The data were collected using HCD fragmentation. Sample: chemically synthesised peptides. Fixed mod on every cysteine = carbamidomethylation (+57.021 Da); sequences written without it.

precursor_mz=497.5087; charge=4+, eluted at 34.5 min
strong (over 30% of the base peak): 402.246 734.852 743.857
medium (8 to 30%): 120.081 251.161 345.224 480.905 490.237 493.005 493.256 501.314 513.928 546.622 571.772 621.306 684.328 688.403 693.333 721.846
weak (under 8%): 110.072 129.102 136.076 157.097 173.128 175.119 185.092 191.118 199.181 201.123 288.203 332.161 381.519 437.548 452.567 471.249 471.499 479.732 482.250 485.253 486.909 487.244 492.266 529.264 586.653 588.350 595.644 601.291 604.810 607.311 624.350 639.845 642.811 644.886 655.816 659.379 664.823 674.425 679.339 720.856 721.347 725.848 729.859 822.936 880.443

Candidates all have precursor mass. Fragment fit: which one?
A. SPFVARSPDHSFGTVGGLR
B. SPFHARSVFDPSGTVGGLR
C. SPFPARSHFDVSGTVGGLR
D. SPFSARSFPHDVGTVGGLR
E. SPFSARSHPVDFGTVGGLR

Answer: C, SPFPARSHFDVSGTVGGLR. Matched b and y ions: 13 for A, 14 for B, 17 for C, 15 for D and 14 for E.

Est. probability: 0.99
Peak labels:
  110.072 Imm-H
  120.081 Imm-F
  157.097 a2
  173.128 internal TV-28
  175.119 y1
  185.092 b2
  201.123 internal TV
  251.161 y5^2
  288.203 y2
  332.161 b3
  345.224 y3
  381.519 b10^3
  402.246 y4
  493.005 precursor-18^4
  493.256 precursor-17^4
  501.314 y5
  529.264 b15^3
  571.772 b10^2
  621.306 b11^2
  655.816 b12-18^2
  659.379 y7
  664.823 b12^2
  684.328 b13-18^2
  693.333 b13^2
  734.852 b14-18^2
  743.857 b14^2
  880.443 b8